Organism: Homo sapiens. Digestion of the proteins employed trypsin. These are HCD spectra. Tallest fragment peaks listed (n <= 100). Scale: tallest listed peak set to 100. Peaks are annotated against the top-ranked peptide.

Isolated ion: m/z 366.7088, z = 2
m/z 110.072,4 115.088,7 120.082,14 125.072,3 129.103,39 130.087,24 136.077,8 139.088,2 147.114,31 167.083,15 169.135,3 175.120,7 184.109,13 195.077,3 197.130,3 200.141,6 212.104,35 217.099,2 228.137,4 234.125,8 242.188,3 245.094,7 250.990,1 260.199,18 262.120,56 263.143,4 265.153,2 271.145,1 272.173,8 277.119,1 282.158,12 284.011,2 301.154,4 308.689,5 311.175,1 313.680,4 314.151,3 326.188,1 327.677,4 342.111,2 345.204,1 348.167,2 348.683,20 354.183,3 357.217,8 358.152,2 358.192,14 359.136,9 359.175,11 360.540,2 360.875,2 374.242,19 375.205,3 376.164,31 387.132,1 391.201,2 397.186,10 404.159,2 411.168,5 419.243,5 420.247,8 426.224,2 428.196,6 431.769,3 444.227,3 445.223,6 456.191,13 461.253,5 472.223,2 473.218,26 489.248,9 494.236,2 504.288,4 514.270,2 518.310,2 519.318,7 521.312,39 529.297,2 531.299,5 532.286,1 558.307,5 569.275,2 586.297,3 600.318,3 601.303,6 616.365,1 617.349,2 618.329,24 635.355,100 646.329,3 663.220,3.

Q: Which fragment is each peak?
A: 147.11 = y1 +K | 260.20 = y2 +I | 374.24 = y3 +N | 521.31 = y4 +F | 635.36 = y5 +N | 212.10 = b2 +PN | 359.18 = b3 +F | 473.22 = b4 +N | 586.30 = b5 +I | 129.10 = y1-H2O | 130.09 = y1-NH3 | 242.19 = y2-H2O | 357.22 = y3-NH3 | 504.29 = y4-NH3 | 618.33 = y5-NH3 | 195.08 = b2-NH3 | 456.19 = b4-NH3 | 569.28 = b5-NH3 | 184.11 = a2 | 445.22 = a4 | 558.31 = a5 | 358.19 = p-NH3²⁺ | 200.14 = NI-CO internal | 228.14 = NI internal | 234.13 = NF-CO internal | 262.12 = NF internal | 375.21 = FNI internal | 376.16 = NFN internal | 489.25 = NFNI internal | 120.08 = F immonium

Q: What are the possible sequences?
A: PNFNIK
P(correct): 95%

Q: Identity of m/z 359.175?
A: That peak, m/z 359.175, is b3: the first 3 residues (PNF), charge 1+.

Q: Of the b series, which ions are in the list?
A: b2, b3, b4 and b5.

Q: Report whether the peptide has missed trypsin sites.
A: Zero missed sites.